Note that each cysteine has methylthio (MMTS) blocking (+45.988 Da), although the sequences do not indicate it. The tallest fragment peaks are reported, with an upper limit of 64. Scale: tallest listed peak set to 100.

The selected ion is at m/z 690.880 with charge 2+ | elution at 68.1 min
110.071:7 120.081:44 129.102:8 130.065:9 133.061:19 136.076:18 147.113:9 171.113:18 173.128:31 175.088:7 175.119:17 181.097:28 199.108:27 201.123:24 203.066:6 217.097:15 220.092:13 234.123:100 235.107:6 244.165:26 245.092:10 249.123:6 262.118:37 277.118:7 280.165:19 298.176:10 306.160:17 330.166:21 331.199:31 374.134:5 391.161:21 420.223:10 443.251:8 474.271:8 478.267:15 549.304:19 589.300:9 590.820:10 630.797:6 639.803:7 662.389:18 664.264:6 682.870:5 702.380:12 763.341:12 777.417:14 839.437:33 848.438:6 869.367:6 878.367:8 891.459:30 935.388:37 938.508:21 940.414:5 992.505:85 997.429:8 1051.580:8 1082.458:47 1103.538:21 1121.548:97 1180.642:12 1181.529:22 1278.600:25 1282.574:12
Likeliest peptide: TVEIVHIDIADR
P(correct): 0.99
Alternatives: none
Mods: none; Matched intensity: 18%; From protein: Phosphatidylinositol transfer protein beta isoform (Pitpnb, P53812); Organism: Rattus norvegicus; Neutral mass: 1379.745 Da; Order not fixed by the main ion series: T1-V2, I9-D11
Assigned peaks:
m/z 110.071: imm. H
m/z 173.128: a2
m/z 175.119: y1
m/z 201.123: b2
m/z 330.166: b3
m/z 420.223: y7++
m/z 443.251: b4
m/z 474.271: y4
m/z 589.300: y5
m/z 590.820: y10++
m/z 702.380: y6
m/z 839.437: y7
m/z 938.508: y8
m/z 1051.580: y9
m/z 1180.642: y10

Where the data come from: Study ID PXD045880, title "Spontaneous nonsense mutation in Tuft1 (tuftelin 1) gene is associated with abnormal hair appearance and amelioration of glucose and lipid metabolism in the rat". Organism(s): Rattus norvegicus. Experimental condition: strain: BXH6 recombinant inbred; material: liver; genotype: wild type. Protein digestion was performed with trypsin. The instrument was Orbitrap Exploris 480, and the fragmentation method was HCD.